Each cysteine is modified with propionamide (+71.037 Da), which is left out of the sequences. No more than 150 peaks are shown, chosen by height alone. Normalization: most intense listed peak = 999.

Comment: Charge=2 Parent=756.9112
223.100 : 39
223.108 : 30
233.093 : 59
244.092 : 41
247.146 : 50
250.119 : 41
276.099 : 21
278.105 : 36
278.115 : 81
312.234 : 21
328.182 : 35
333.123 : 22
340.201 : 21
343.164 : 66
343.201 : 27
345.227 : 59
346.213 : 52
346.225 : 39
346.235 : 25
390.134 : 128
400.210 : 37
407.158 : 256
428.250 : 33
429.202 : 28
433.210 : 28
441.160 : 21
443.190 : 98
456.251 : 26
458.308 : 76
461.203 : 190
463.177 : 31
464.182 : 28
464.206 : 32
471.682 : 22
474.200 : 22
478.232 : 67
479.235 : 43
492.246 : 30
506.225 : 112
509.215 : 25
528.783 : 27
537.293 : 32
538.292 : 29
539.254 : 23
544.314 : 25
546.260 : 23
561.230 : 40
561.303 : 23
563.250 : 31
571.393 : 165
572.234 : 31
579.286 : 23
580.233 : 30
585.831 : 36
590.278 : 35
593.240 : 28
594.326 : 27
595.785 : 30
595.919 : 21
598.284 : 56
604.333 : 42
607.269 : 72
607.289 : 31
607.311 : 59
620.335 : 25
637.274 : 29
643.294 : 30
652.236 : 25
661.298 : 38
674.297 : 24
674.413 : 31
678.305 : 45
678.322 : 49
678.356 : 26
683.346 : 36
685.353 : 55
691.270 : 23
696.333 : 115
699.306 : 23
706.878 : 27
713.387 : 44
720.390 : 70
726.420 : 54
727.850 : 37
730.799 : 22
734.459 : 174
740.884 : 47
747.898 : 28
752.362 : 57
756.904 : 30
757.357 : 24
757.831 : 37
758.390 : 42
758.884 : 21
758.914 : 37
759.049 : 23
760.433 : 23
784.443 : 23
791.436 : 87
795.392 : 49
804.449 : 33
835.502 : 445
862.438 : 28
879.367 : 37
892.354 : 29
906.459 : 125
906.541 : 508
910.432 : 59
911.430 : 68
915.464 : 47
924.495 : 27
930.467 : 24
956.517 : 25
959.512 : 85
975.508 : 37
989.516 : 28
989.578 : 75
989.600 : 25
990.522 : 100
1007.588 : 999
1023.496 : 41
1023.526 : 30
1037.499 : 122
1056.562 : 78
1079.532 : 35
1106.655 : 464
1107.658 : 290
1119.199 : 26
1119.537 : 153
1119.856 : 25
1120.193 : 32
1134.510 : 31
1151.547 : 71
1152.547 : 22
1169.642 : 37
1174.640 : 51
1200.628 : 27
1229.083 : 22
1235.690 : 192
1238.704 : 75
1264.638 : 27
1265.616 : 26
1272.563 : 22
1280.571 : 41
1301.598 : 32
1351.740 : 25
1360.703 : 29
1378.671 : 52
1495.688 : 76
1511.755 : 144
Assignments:
  345.23 y3+
  458.31 y4+
  571.39 y5+
  734.46 y6+
  835.50 y7+
  906.54 y8+
  1007.59 y9+
  1106.66 y10+
  1235.69 y11+
  278.12 b2+
  407.16 b3+
  506.23 b4+
  607.27 b5+
  678.31 b6+
  989.58 y9-H2O+
  390.13 b3-NH3+
  1037.50 b9-H2O+
  1151.55 b10-NH3+
  1264.64 b11-NH3+
  250.12 a2+
  747.90 prec-H2O++
  756.90 prec++
  244.09 int. NE
  343.16 int. NEV
  1107.66 y10+ M+1
  1152.55 b10-NH3+ M+1
Possible identities: {"YNEVTATYLLLGR": "99%"}
Chemical formula: C69H109N17O21 | Error: +6.2 ppm | Explained intensity: 47% | Backbone bonds with an ion: 9 of 12 | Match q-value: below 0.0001 | From protein: MAP/microtubule affinity-regulating kinase 4 (MARK4, Q96L34) | Location: 357-369 | Protein's organism: Homo sapiens | Precursor neutral mass: 1511.808 Da
Probably co-isolated: SYLNMDAIM[+15.9949]EAIK, charge 2, m/z 757.87; its peaks: b4+ 478.23, y5+ 607.31, y7+ 791.44, y8+ 906.46

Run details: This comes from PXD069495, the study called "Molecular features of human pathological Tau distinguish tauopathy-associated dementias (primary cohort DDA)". Derived from Homo sapiens. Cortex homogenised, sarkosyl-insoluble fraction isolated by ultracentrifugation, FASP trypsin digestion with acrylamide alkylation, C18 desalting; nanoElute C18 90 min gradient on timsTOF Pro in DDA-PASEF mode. The sample: material: cerebral cortex; clinical group: chronic traumatic encephalopathy; extract: sarkosyl-insoluble fraction. The protease here was trypsin. The experiment used timsTOF Pro as its mass spectrometer.